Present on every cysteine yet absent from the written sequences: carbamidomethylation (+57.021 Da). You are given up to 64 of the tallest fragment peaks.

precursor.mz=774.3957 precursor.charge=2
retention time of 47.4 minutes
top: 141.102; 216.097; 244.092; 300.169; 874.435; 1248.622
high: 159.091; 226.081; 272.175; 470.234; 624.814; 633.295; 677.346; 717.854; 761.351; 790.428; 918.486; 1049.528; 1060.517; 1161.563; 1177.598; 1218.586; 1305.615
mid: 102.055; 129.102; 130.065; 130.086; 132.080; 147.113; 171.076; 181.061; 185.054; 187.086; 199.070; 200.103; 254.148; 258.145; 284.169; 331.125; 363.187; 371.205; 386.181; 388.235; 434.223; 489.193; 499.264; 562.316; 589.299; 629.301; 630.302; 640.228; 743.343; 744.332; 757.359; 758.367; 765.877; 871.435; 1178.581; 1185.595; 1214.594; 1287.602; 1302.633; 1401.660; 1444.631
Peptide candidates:
1) LWAQMQIDKASEK	high, 99%
Modifications: none
Elemental formula: C68H110N18O21S
Calculated mass: 1546.7814 Da
Error: -2.9 ppm
Neutral mass: 1546.777 Da
Ion assignments: 147.11: y1 | 363.19: y3 | 434.22: y4 | 562.32: y5 | 677.35: y6 | 790.43: y7 | 918.49: y8 | 1049.53: y9 | 1177.60: y10 | 589.30: y10++ | 1248.62: y11 | 624.81: y11++ | 717.85: y12++ | 300.17: b2 | 371.21: b3 | 499.26: b4 | 630.30: b5 | 758.37: b6 | 871.44: b7 | 1185.60: b10 | 1401.66: b12 | 129.10: y1-H2O | 130.09: y1-NH3 | 258.15: y2-H2O | 272.18: a2 | 765.88: p-NH3++ | 200.10: int AQ | 386.18: int WAQ | 102.06: Imm-E | 159.09: Imm-W

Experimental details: The material is from Homo sapiens. Sample details: extract: whole proteome; method: triplex SILAC (light/medium/heavy), basic reversed-phase fractionation, Q Exactive; silac mix: light lenalidomide 1 uM, medium lenalidomide 10 uM, heavy DMSO; fraction: 14. The peptides come from proteins digested with trypsin. Ion dissociation was performed by HCD.